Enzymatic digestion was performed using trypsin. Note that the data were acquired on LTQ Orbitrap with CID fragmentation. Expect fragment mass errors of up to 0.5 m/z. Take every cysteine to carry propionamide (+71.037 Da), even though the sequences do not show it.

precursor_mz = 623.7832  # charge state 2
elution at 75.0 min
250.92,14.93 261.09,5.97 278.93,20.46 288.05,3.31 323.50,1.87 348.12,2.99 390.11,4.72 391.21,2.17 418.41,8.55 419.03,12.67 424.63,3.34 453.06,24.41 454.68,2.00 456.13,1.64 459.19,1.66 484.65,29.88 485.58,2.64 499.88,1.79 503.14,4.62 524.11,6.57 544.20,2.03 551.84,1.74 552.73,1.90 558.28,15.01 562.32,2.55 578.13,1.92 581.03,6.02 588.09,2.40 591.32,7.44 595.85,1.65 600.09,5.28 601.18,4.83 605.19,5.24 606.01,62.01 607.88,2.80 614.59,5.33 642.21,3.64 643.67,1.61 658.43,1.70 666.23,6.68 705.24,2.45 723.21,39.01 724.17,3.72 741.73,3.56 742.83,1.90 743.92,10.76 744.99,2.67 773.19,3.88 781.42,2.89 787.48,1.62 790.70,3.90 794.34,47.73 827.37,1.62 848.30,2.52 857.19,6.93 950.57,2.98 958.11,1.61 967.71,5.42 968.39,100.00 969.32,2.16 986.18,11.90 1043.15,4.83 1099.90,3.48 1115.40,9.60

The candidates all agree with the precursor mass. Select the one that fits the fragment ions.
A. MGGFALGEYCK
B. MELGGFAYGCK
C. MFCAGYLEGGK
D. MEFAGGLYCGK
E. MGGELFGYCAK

Option: C; peptide: MFCAGYLEGGK.

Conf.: high, 99%
Peaks accounted for: y4 at 390.11, y5 at 503.14, y6 at 666.23, y7 at 723.21, y8 at 794.34, y9 at 968.39, y9++ at 484.65, y10 at 1115.40, y10++ at 558.28, b2 at 278.93, b3 at 453.06, b4 at 524.11, b5 at 581.03, b6 at 743.92, b7 at 857.19, b8 at 986.18, b9 at 1043.15, y7-H2O at 705.24, a2 at 250.92, y7 M+1 at 724.17, b6 M+1 at 744.99, y9 M+1 at 969.32